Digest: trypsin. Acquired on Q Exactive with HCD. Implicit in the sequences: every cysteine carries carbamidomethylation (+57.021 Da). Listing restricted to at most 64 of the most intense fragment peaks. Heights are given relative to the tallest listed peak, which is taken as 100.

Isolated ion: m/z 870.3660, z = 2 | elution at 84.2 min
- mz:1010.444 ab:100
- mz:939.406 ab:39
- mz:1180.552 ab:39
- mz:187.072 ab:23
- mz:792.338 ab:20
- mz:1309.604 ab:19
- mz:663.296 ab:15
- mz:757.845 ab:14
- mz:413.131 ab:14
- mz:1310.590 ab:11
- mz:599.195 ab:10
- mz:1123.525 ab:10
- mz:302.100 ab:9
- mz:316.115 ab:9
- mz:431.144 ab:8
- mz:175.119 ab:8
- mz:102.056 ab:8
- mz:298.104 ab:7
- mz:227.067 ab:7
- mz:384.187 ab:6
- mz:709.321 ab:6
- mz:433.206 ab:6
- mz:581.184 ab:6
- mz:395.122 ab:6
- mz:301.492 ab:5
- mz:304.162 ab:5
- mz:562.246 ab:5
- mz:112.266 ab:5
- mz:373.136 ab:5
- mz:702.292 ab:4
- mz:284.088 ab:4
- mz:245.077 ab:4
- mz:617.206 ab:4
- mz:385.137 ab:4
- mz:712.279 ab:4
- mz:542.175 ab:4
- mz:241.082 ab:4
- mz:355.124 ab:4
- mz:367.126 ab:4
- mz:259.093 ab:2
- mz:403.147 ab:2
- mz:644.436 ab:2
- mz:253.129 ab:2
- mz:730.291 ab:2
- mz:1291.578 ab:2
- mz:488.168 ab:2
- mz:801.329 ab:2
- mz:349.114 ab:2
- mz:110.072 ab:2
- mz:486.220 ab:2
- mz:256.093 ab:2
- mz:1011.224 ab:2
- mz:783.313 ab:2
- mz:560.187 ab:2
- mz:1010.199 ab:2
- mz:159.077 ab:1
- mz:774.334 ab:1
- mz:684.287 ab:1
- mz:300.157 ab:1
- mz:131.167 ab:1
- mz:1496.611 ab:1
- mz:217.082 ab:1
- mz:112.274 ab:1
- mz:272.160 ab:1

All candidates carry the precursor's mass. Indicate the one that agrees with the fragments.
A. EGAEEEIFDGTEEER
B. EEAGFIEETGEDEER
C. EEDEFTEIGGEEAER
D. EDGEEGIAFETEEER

Best fit: D

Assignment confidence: confident, 99%
What each peak is: a1 102.056; int GE-CO 159.077; y1 175.119; int GE 187.072; a2 217.082; b2-H2O 227.067; int EE-H2O 241.082; b2 245.077; int EE 259.093; b3-H2O 284.088; int GEE-H2O 298.104; int EGI 300.157; b3 302.100; y2 304.162; int GEE 316.115; int GEEG 373.136; a4 403.147; b4-H2O 413.131; b4 431.144; y3 433.206; b5-H2O 542.175; b5 560.187; y4 562.246; b6-H2O 599.195; b6 617.206; y5 663.296; a7 702.292; b7-H2O 712.279; b7 730.291; y6-H2O 774.334; b8-H2O 783.313; y6 792.338; b8 801.329; y7 939.406; y8 1010.444; y9 1123.525; y10 1180.552; y11-H2O 1291.578; y11 1309.604